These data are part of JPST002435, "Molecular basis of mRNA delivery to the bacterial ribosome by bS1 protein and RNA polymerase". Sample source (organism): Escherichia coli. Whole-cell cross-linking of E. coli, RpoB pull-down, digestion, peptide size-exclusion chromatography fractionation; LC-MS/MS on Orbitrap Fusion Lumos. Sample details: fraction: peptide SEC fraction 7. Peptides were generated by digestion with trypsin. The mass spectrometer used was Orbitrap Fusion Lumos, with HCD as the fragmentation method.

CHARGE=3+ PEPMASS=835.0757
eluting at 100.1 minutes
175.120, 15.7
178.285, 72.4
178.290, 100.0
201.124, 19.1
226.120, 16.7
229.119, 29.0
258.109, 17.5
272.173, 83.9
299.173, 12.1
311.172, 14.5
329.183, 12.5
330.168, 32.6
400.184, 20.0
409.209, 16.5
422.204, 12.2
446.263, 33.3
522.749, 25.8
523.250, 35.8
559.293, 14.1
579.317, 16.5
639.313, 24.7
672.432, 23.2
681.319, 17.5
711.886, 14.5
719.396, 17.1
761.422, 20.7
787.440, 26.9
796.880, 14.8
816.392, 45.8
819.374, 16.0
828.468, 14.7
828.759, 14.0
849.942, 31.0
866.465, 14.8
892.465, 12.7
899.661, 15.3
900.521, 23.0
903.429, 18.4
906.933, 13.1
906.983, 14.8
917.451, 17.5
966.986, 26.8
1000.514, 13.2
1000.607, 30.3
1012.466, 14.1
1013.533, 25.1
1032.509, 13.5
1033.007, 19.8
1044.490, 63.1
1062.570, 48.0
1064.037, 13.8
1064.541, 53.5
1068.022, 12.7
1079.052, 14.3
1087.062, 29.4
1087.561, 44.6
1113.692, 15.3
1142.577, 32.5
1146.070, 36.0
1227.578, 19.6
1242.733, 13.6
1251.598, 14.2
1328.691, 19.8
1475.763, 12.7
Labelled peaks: 175.120: y1, 559.293: y6, 816.392: y8, 903.429: y9, 796.880: y14^2, 917.451: y16^2, 966.986: y17^2, 1032.509: y18^2, 1068.022: y19^2, 422.204: b5-H2O, 1033.007: y18^2 iso1
Call: (pyro)-QGLSAMVQLLEHYFSEQGAGQAR, probability 90%
Modifications: cyclisation to pyroglutamate on the N-terminus
Elemental formula: C109H167N31O35S
Theoretical neutral mass: 2502.1962 Da
Mass error: +3.6 ppm
Matched intensity: 13%
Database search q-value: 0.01
From protein: Uncharacterized protein YbjD (ybjD, P75828)
Protein positions: 207-229
Species: Escherichia coli
Precursor neutral mass: 2502.205 Da
Order not fixed by the main ion series: Q1-S4, Q8-L9, L10-F14, E16-Q17, G18-A22